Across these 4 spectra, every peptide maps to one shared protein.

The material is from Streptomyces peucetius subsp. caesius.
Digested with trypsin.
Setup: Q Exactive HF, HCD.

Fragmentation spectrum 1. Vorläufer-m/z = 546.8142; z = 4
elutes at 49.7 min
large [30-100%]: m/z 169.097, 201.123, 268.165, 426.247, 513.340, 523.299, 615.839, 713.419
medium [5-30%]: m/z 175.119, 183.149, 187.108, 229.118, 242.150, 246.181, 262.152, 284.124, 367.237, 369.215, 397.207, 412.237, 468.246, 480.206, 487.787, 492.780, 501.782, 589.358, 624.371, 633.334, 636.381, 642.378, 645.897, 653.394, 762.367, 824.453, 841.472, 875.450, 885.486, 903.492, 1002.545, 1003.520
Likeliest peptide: KKPEGIYSVIDLQAEPAVVK
Match confidence: confident
Other candidates: nothing close
Marked peaks: 246.181 is y2, 513.340 is y5, 642.378 is y6, 713.419 is y7, 841.472 is y8, 242.150 is b4^2, 653.394 is b6, 903.492 is b8, 1002.545 is b9, 501.782 is b9^2, 615.839 is b11^2, 624.371 is y6-H2O, 824.453 is y8-NH3, 412.237 is y8-H2O^2, 262.152 is b5-NH3^2, 636.381 is b6-NH3, 885.486 is b8-H2O, 492.780 is b9-H2O^2, 169.097 is int(PA), 187.108 is int(SV), 201.123 is int(ID-CO), 229.118 is int(ID), 268.165 is int(PAV), 284.124 is int(PEG), 397.207 is int(PEGI)
Another precursor seems to contribute: KLDFEEIQIPPGPR, charge 3, m/z 546.97; its peaks: 175.119 is y1, 426.247 is y4, 523.299 is y5, 762.367 is b6, 875.450 is b7

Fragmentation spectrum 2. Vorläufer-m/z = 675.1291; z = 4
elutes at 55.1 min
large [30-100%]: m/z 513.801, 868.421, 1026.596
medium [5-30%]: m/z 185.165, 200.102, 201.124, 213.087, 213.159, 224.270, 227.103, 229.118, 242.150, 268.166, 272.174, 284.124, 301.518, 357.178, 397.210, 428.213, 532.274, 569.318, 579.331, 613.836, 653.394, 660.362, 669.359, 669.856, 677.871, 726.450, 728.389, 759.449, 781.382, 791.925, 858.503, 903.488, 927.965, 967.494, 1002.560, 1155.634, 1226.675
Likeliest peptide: KKPEGIYSVIDLQAEPAVVKELDR
Match confidence: confident
Other candidates: nothing close
Marked peaks: 532.274 is y4, 660.362 is y5, 858.503 is y7, 1026.596 is y9, 513.801 is y9^2, 1155.634 is y10, 1226.675 is y11, 613.836 is y11^2, 677.871 is y12^2, 791.925 is y14^2, 242.150 is b4^2, 653.394 is b6, 903.488 is b8, 1002.560 is b9, 569.318 is y10-H2O^2, 669.359 is y12-NH3^2, 185.165 is int(VI-CO), 200.102 is int(QA), 201.124 is int(ID-CO), 213.159 is int(VI), 227.103 is int(PE), 229.118 is int(ID), 268.166 is int(PAV), 284.124 is int(PEG), 357.178 is int(DLQ), 397.210 is int(PEGI), 428.213 is int(DLQA), 669.856 is y12-NH3^2 M+1

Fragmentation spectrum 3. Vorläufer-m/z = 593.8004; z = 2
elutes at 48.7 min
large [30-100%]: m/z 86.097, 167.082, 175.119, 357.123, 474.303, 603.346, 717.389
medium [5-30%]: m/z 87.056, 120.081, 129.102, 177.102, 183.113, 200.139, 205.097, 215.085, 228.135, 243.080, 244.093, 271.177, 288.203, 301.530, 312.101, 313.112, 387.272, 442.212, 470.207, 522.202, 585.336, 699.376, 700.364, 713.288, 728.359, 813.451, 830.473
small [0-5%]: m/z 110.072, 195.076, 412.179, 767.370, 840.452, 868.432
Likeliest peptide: [Gln->pyro-Glu]-QMNLNESVLR
Match confidence: confident
Other candidates: nothing close
Marked peaks: 175.119 is y1, 288.203 is y2, 387.272 is y3, 474.303 is y4, 603.346 is y5, 717.389 is y6, 830.473 is y7, 243.080 is b2, 357.123 is b3, 470.207 is b4, 713.288 is b6, 271.177 is y2-NH3, 585.336 is y5-H2O, 699.376 is y6-H2O, 700.364 is y6-NH3, 813.451 is y7-NH3, 215.085 is a2, 442.212 is a4, 200.139 is int(NL-CO), 228.135 is int(NL), 244.093 is int(NE), 86.097 is L/I immonium, 87.056 is N immonium

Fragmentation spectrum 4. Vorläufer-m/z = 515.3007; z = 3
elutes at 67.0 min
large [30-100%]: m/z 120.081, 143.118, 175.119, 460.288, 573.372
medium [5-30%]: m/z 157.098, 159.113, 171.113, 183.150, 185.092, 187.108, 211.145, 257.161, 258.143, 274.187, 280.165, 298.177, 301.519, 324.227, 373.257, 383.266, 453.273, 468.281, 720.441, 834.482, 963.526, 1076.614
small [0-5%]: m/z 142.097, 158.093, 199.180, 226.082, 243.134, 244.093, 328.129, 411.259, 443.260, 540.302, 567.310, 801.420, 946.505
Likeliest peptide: AVSPLIENFLSVVR
Match confidence: confident
Other candidates: nothing close
Marked peaks: 175.119 is y1, 274.187 is y2, 373.257 is y3, 460.288 is y4, 573.372 is y5, 720.441 is y6, 834.482 is y7, 963.526 is y8, 1076.614 is y9, 171.113 is b2, 258.143 is b3, 468.281 is b5, 158.093 is y1-NH3, 257.161 is y2-NH3, 443.260 is y4-NH3, 946.505 is y8-NH3, 143.118 is a2, 157.098 is int(SP-CO), 159.113 is int(VS-CO), 183.150 is int(PL-CO), 185.092 is int(SP), 187.108 is int(VS), 211.145 is int(PL), 226.082 is int(EN-H2O), 243.134 is int(IE), 244.093 is int(EN), 280.165 is int(SPL-H2O), 298.177 is int(SPL), 324.227 is int(PLI), 411.259 is int(SPLI), 453.273 is int(PLIE), 567.310 is int(PLIEN), 120.081 is F immonium

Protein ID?
Small ribosomal subunit protein bS6 (rpsF, A0ABY6IBE3).

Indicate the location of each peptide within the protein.
AVSPLIENFLSVVR (18-31), KKPEGIYSVIDLQAEPAVVK (54-73), KKPEGIYSVIDLQAEPAVVKELDR (54-77), QMNLNESVLR (78-87).

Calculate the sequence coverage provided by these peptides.
48 of 96 amino acid residues (50%).